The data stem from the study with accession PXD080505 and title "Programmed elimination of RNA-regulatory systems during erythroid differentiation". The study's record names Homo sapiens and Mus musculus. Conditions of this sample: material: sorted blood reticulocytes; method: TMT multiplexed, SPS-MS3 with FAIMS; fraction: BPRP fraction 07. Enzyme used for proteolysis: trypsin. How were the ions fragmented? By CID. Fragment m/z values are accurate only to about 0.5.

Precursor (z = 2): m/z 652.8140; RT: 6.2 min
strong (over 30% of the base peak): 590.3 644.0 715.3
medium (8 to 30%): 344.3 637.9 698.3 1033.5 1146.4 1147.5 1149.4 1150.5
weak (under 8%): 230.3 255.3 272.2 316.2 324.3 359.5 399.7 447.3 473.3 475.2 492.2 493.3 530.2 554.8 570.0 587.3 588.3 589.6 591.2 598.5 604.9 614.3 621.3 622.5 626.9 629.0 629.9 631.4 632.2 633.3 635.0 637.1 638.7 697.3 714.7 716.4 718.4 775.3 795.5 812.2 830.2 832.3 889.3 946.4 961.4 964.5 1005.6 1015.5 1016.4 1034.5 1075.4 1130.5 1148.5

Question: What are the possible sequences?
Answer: [+229.1629]-NMDQGGGGSPR
Confidence: confident
Lower-ranked matches: n/a

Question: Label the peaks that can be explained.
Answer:
- y2, 272.2
- a1, 316.2
- b1, 344.3
- a2, 447.3
- y5, 473.3
- b2, 475.2
- y6, 530.2
- y7, 587.3
- y7 isotope, 588.3
- b3, 590.3
- b3 isotope, 591.2
- precursor-H2O++, 644.0
- y8-H2O, 697.3
- y8-NH3, 698.3
- y8, 715.3
- y8 isotope, 716.4
- b4, 718.4
- b5, 775.3
- b6, 832.3
- b7, 889.3
- b8, 946.4
- y10, 961.4
- b9-H2O, 1015.5
- b9, 1033.5
- b9 isotope, 1034.5

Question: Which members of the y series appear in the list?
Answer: y2, y5, y6, y7, y8 and y10.

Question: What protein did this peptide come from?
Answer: Ubiquitin carboxyl-terminal hydrolase 24 (Usp24, B1AY13, Mus musculus), residues 1932 to 1942.